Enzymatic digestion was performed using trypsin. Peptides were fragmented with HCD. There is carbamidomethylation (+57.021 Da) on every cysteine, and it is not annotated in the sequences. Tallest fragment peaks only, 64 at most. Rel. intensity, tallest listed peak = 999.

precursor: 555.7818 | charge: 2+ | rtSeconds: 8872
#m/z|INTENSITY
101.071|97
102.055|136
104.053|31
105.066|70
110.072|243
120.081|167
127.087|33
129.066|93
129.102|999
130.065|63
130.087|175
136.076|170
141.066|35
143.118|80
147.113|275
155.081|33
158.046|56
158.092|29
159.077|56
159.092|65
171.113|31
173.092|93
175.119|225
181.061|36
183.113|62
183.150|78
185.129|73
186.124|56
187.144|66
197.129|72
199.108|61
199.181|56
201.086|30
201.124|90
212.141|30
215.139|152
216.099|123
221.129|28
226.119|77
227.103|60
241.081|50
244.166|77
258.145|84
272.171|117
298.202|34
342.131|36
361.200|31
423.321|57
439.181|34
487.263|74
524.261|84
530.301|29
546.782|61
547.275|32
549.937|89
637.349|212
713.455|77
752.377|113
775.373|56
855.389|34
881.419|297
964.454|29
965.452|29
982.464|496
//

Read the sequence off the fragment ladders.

The neutral mass of the precursor (m/z 555.7818, 2+) is 1109.549 Da.

y series, C-terminal end first, starting from the mass of water plus a proton (19.018):
y1 175.119: +156.101 = R
y2 361.200: +186.081 = W
y3 524.261: +163.061 = Y
y4 637.349: +113.088 = L/I
y5 752.377: +115.028 = D
y6 881.419: +129.042 = E
y7 982.464: +101.045 = T
Whole peptide (MH+) minus the last y ion: 128.09 = K

Peptide: KTEDLYWR | calculated mass: 1109.551 Da. Note that the steps do not separate L from I.

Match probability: 99%
Fragment matches: 102.055 (imm E); 136.076 (imm Y); 158.092 (y1-NH3); 159.092 (imm W); 175.119 (y1); 212.141 (b2-H2O); 361.200 (y2); 524.261 (y3); 546.782 (precursor-H2O^2); 547.275 (precursor-NH3^2); 637.349 (y4); 752.377 (y5); 881.419 (y6); 964.454 (y7-H2O); 965.452 (y7-NH3); 982.464 (y7)